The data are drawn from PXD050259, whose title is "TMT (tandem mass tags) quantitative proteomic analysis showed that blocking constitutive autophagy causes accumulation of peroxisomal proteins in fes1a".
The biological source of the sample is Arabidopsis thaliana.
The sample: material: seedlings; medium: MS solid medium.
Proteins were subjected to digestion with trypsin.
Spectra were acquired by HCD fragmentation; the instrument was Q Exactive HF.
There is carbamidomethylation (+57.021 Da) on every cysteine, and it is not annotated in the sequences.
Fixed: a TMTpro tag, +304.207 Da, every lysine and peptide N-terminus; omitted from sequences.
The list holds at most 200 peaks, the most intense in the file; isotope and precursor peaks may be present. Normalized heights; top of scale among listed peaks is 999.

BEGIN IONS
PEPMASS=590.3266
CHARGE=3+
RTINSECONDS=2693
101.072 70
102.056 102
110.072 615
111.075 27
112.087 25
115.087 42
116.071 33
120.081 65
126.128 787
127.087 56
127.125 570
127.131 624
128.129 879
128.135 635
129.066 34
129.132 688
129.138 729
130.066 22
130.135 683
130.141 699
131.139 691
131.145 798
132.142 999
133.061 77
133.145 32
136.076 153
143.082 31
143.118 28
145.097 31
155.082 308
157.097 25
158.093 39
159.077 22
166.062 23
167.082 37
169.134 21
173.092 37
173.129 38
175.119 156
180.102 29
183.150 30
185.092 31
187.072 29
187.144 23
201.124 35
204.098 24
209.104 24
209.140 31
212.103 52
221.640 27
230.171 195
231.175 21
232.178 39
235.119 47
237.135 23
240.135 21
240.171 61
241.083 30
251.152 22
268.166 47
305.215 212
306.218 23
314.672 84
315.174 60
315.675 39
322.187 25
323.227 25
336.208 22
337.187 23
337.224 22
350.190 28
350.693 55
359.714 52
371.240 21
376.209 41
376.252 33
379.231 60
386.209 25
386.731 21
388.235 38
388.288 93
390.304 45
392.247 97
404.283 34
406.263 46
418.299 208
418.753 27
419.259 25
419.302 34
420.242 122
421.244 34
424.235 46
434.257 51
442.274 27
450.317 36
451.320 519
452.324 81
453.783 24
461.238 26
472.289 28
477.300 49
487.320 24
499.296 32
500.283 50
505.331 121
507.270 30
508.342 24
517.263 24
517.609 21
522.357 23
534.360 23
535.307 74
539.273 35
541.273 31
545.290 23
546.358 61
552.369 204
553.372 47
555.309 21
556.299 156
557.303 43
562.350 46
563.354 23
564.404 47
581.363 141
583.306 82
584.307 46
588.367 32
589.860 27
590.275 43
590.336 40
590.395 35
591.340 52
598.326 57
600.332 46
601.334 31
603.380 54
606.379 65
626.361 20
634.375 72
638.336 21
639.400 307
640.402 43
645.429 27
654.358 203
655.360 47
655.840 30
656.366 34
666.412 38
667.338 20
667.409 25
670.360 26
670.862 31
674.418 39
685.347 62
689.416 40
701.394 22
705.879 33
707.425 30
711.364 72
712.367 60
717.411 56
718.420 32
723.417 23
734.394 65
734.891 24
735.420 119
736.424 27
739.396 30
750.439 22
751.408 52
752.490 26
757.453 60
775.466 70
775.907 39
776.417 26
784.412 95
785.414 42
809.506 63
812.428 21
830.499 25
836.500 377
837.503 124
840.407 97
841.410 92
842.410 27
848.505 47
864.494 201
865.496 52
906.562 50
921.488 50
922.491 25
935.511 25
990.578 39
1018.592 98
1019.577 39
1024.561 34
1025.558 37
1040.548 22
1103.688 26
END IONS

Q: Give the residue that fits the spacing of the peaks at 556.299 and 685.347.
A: That is a gap of 129.048, so it matches glutamate (E) (residue mass 129.043).

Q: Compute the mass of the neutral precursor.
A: 1767.958 Da, found by subtracting 1.00728 from the m/z and multiplying the difference by 3.

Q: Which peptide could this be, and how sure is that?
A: ETVTIHVEPHFR
ID confidence: almost certain, 99%

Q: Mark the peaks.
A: 102.056 Imm-E, 110.072 Imm-H, 111.075 Imm-H 13C, 112.087 Imm-R-NH3, 120.081 Imm-F, 126.128 reporter, 127.125 reporter, 127.131 reporter, 128.129 reporter, 128.135 reporter, 129.132 reporter, 129.138 reporter, 130.135 reporter, 130.141 reporter, 131.139 reporter, 131.145 reporter, 132.142 reporter, 133.145 reporter, 158.093 y1-NH3+, 175.119 y1+, 305.215 intact tag, 306.218 intact tag 13C, 322.187 y2+, 406.263 a1+, 434.257 b1+, 461.238 y7++, 535.307 b2+, 539.273 y4-NH3+, 556.299 y4+, 557.303 y4+ 13C, 606.379 a3+, 634.375 b3+, 667.338 y5-H2O+, 685.347 y5+, 707.425 a4+, 717.411 b4-H2O+, 718.420 b4-H2O+ 13C, 735.420 b4+, 736.424 b4+ 13C, 784.412 y6+, 785.414 y6+ 13C, 830.499 b5-H2O+, 848.505 b5+

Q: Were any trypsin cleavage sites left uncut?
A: No site was missed.

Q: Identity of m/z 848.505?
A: m/z 848.505 is due to b5+, that is, the first 5 residues (ETVTI), charge 1+.

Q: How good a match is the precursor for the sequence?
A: The calculated value is m/z 590.3270, and the resulting error is -0.7 ppm.